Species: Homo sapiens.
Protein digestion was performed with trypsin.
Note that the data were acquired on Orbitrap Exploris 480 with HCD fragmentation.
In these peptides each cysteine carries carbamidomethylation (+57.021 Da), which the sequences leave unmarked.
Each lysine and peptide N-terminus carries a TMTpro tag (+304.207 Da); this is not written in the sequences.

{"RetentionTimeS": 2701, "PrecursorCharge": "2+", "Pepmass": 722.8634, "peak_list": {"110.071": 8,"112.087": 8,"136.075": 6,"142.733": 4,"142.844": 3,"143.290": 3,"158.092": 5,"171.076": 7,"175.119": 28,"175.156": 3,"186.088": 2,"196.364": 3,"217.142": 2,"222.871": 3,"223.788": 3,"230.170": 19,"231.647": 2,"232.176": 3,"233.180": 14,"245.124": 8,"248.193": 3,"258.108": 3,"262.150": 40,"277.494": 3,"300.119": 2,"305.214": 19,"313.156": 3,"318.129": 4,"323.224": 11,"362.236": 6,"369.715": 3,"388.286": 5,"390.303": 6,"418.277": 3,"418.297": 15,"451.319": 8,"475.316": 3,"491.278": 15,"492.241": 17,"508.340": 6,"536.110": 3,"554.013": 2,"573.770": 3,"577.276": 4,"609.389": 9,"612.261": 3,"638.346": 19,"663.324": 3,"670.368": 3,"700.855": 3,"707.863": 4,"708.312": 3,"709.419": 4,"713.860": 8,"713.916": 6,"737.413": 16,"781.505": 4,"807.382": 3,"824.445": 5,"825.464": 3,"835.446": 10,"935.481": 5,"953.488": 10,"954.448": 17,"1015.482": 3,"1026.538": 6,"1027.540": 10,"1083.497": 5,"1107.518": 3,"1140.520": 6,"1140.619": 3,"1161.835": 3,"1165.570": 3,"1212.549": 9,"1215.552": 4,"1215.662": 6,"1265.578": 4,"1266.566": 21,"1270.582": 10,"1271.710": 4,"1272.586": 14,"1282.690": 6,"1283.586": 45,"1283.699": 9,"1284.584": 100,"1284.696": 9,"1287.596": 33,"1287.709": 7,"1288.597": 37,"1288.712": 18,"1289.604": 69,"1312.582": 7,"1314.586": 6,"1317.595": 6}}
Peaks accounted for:
m/z 112.087: immonium R-NH3
m/z 158.092: y1-NH3
m/z 175.119: y1
m/z 245.124: y2-NH3
m/z 262.150: y2
m/z 300.119: internal SET-H2O
m/z 305.214: cleaved tag
m/z 318.129: internal SET
m/z 362.236: b1
m/z 491.278: b2
m/z 492.241: y4
m/z 638.346: b3
m/z 708.312: y6
m/z 709.419: a4
m/z 713.860: precursor-H2O 2+
m/z 737.413: b4
m/z 807.382: y7
m/z 824.445: b5
m/z 935.481: b6-H2O
m/z 953.488: b6
m/z 954.448: y8
m/z 1083.497: y9
m/z 1165.570: b8-H2O
Best candidate: GEFVSETESR
Assignment confidence: 0.99
Molecular formula: C55[13C]7H98N14[15N]2O23 | Theoretical neutral mass: 1443.7166 Da | Bonds covered: 8 of 9 | Source protein: Fibrinogen alpha chain (FGA, P02671) | Location: 538-547 | Observed mass: 1443.712 Da